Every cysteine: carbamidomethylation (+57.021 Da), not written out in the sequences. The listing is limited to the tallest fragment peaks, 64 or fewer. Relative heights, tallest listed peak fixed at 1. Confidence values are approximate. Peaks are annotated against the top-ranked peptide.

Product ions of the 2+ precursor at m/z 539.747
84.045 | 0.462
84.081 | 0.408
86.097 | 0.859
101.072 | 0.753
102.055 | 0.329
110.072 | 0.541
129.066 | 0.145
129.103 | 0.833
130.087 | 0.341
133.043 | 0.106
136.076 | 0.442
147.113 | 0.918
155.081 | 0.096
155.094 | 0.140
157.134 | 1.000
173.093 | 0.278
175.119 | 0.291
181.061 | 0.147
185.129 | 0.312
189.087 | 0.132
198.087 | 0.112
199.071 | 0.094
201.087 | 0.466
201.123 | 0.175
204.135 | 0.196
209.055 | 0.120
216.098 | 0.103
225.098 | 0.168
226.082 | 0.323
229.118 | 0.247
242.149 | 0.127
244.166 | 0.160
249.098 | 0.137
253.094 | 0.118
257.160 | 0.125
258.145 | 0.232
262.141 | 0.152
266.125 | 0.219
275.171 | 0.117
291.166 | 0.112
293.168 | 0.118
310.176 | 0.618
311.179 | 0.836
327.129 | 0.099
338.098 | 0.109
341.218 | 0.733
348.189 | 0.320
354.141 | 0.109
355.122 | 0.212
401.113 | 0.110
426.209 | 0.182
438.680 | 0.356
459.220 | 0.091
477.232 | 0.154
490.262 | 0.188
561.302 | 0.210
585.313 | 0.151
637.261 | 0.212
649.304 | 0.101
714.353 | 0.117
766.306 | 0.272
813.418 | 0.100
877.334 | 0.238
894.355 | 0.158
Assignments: [(84.045, "immonium E-H2O"), (84.081, "immonium K-NH3"), (86.097, "immonium L/I"), (101.072, "immonium Q"), (102.055, "immonium E"), (129.103, "y1-H2O+"), (130.087, "y1-NH3+"), (133.043, "immonium C(cam)"), (147.113, "y1+"), (157.134, "a2+"), (185.129, "b2+"), (204.135, "y2+"), (291.166, "y3+"), (348.189, "y4+"), (438.680, "y8-H2O++"), (459.220, "y5-H2O+"), (477.232, "y5+"), (637.261, "y6+"), (766.306, "y7+"), (877.334, "y8-NH3+"), (894.355, "y8+")]
Peptide call: ALQECEGSGK
Confidence in the match: 99%
Modified residues: only the fixed ones | Molecular formula: C42H71N13O18S | Monoisotopic mass: 1077.4761 Da | Share of listed intensity explained: 47% | Bonds covered: 8 of 9 | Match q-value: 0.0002 | Protein's organism: Caenorhabditis elegans | Residues whose order the peaks leave open: A1-L2

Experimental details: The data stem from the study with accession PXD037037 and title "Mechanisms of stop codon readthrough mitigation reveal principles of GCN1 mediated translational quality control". Organisms in this study: Caenorhabditis elegans and Homo sapiens. The proteins had been digested by trypsin. Tandem mass spectra were obtained on Q Exactive HF by means of HCD fragmentation.